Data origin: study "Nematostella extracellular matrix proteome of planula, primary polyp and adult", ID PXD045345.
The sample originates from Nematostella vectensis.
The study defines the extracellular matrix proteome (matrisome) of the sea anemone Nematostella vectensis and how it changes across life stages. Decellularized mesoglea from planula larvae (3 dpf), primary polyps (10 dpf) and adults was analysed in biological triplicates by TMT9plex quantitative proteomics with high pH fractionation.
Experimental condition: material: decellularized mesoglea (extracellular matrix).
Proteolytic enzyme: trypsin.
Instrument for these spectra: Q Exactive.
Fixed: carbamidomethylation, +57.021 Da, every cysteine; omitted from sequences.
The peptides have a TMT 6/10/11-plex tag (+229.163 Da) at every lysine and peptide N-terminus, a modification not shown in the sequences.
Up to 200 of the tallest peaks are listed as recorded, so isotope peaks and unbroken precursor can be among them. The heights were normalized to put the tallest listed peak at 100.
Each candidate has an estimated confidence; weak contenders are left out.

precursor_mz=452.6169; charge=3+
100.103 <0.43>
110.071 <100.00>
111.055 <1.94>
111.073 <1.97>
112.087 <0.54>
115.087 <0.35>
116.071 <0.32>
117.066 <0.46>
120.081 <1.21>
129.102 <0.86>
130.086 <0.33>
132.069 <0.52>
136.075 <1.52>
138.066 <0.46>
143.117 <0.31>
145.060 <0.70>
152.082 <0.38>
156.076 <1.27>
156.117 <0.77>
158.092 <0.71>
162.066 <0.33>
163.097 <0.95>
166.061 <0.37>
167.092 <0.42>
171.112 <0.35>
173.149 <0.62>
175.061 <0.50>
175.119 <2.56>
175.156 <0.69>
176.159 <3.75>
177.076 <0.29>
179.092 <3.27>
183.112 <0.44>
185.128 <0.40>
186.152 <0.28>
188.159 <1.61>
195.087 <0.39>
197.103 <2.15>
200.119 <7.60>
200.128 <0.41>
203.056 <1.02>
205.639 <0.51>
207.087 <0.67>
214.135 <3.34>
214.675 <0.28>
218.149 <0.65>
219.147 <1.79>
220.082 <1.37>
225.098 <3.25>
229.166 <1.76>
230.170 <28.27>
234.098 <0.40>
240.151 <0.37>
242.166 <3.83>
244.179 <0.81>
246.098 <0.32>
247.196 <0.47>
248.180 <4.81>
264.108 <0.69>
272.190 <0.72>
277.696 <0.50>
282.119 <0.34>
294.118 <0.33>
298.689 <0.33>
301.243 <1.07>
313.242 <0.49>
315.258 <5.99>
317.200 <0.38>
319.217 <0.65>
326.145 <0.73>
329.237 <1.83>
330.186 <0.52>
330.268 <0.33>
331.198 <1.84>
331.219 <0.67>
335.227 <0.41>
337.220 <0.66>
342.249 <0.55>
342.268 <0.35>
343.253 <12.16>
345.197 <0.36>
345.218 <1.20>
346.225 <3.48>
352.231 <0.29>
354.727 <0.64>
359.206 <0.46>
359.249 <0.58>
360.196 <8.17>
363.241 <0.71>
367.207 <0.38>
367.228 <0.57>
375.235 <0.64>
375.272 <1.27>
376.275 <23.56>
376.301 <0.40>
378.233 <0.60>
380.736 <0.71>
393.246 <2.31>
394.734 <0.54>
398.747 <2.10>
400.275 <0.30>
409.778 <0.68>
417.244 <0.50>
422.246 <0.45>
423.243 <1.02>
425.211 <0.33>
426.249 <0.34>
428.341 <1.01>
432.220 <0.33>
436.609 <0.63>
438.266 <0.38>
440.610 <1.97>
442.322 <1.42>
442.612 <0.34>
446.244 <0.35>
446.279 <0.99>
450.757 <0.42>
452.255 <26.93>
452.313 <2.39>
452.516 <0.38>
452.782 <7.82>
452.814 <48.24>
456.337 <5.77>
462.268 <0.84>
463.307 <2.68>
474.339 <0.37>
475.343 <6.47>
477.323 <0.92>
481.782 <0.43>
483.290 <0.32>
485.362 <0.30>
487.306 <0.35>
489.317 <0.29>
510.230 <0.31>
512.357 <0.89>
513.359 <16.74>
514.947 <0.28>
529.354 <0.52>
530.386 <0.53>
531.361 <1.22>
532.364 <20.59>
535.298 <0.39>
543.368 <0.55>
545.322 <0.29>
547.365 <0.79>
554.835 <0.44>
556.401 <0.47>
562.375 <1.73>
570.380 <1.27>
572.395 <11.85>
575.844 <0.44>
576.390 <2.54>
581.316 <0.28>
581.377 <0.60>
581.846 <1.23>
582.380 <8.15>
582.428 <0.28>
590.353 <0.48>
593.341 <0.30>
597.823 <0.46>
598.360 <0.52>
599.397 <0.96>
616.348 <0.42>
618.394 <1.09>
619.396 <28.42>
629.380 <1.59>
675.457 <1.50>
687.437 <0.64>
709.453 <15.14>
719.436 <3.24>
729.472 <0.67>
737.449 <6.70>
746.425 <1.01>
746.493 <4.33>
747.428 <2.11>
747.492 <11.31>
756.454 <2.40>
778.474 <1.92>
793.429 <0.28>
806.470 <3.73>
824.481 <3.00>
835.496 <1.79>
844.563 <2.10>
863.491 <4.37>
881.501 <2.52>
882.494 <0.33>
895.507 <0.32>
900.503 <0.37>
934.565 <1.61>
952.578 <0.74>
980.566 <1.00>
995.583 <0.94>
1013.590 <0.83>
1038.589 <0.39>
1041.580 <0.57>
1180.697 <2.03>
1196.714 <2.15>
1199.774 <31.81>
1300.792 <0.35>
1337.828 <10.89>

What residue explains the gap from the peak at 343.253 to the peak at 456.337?
A residue mass of 113.084, that of leucine or isoleucine (L/I), matches the observed gap of 113.084.

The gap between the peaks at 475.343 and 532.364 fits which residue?
Subtraction gives 57.021, which matches the residue mass of glycine (G) (57.021).

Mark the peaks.
immonium H (110.071), y4 (619.396), cleaved tag (230.170), y1 (376.275), y3 (532.364), b3 (513.359), a5 (709.453), b1 (343.253), b4-H2O (582.380), b5 (737.449), y2 (475.343), a1 (315.258), b2 (456.337), b7-H2O (863.491), b6-H2O (806.470), internal-SH (225.098), b5-H2O (719.436), b6 (824.481), b7 (881.501), y5 (756.454), internal-SH-CO (197.103), immonium H M+1 (111.073), a2 (428.341), b8 (980.566), y8-H2O (995.583), y8 (1013.590), a8 (952.578), internal-GS (145.060), internal-GSH-H2O (264.108), internal-SH-H2O (207.087), y1-NH3 (359.249), internal-GS-CO (117.066), y6 2+ (422.246), b8-H2O 2+ (481.782), y7 2+ (450.757), y7 (900.503), internal-IG (171.112), internal-GSH (282.119), internal-IG-CO (143.117), a3 (485.362)

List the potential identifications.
{"IIGSHSGVK": 0.99}

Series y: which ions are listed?
y1, y2, y3, y4, y5, y6, y7 and y8.

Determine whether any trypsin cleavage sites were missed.
No.